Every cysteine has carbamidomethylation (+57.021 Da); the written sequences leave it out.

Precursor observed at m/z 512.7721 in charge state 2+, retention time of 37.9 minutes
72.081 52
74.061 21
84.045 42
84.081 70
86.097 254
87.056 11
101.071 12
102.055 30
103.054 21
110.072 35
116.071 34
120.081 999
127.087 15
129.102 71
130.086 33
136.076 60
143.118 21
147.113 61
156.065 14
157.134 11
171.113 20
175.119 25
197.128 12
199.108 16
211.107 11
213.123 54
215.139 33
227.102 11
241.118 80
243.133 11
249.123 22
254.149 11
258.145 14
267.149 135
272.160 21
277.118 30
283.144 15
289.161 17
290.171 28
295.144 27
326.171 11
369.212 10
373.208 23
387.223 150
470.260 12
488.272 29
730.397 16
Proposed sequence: FFELTPE[Methyl]K
Reliability: 45%
Next best: FFEITPE[Methyl]K 45%
Observed mass: 1023.530 Da
Fragment ions (best match): [(147.11, "y1"), (290.17, "y2"), (387.22, "y3"), (488.27, "y4"), (730.40, "y6"), (295.14, "b2"), (129.10, "y1-18"), (130.09, "y1-17"), (272.16, "y2-18"), (369.21, "y3-18"), (470.26, "y4-18"), (267.15, "a2"), (171.11, "int(TP-28)"), (197.13, "int(LT-18)"), (199.11, "int(TP)"), (213.12, "int(PE[Methyl]-28)"), (215.14, "int(LT)"), (241.12, "int(PE[Methyl])"), (243.13, "int(EL)"), (249.12, "int(FE-28)"), (277.12, "int(FE)"), (74.06, "Imm-T"), (84.05, "Imm-E-18"), (84.08, "Imm-K-17"), (86.10, "Imm-L/I"), (102.06, "Imm-E"), (120.08, "Imm-F")]

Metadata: The protein sample was treated with trypsin for digestion. Fragmentation type: HCD.